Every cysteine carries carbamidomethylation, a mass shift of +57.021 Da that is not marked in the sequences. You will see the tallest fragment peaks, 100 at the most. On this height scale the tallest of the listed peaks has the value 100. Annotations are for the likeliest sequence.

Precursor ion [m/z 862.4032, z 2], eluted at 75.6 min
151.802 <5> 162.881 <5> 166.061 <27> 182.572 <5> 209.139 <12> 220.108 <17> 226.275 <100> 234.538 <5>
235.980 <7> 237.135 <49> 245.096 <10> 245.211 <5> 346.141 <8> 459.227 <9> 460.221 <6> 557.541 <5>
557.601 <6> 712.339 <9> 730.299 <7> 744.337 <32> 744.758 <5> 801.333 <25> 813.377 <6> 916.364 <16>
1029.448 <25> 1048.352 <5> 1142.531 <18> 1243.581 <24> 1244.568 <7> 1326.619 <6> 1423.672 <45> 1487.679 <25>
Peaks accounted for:
b2 237.135
y12-CH4SO 1423.672
y12^2 744.337
y12 1487.679
y6 801.333
y8 1029.448
y10 1243.581
y9 1142.531
y7 916.364
a2 209.139
int(PM(+15.99)) 245.096
int(PM(+15.99)TL) 459.227
y12-CH4SO^2 712.339
int(PM(+15.99)T) 346.141
y5 730.299
y11-CH4SO 1326.619
Ranked matches:
  VHPM(+15.99)TLLDAMCTYR (0.99)
Formula: C73H118N20O22S3
Calculated mass: 1722.7892 Da
Precursor mass error: +1.6 ppm
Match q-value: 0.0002
Neutral mass: 1722.792 Da

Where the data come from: The study's record names Synechocystis sp. PCC 6803 and Chlamydomonas reinhardtii. Experimental condition: extract: co-immunoprecipitation eluate, in-gel trypsin digest. Proteolytic enzyme: trypsin. Fragmentation | HCD.